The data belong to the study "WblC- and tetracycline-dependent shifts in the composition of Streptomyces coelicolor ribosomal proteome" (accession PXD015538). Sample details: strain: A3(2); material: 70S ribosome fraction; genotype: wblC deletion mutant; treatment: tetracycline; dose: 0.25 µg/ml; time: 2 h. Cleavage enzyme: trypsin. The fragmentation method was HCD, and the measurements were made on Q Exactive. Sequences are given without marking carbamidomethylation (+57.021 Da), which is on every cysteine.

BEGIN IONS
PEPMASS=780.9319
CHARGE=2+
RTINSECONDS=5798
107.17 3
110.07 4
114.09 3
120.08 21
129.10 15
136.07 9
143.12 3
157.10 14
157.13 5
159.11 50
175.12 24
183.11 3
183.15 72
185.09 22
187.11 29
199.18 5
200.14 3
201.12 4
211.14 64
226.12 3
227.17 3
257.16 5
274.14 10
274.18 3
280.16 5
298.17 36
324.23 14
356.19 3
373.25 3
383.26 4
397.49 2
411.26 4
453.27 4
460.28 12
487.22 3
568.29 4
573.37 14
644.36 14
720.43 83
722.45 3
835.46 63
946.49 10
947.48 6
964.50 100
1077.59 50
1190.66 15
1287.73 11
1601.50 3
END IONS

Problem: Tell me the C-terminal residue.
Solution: Arginine, written R.

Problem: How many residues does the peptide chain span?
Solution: The peptide has 14 residues.

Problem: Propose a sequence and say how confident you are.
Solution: SVSPLIEN(deam)FLSVVR
Assignment confidence: almost certain, 99%

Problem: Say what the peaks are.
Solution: imm. F at 120.08; internal-SP-CO at 157.10; a2 at 159.11; y1 at 175.12; internal-LS-H2O at 183.11; internal-PL-CO at 183.15; internal-SP at 185.09; b2 at 187.11; internal-LI-CO at 199.18; internal-LS at 201.12; internal-PL at 211.14; internal-LI at 227.17; y2-NH3 at 257.16; b3 at 274.14; y2 at 274.18; internal-SPL-H2O at 280.16; internal-SPL at 298.17; internal-PLI at 324.23; y3 at 373.25; internal-SPLI at 411.26; internal-PLIE at 453.27; y4 at 460.28; internal-PLIEN(deam) at 568.29; y5 at 573.37; y11²⁺ at 644.36; y6 at 720.43; y7 at 835.46; y8-H2O at 946.49; y8-NH3 at 947.48; y8 at 964.50; y9 at 1077.59; y10 at 1190.66; y11 at 1287.73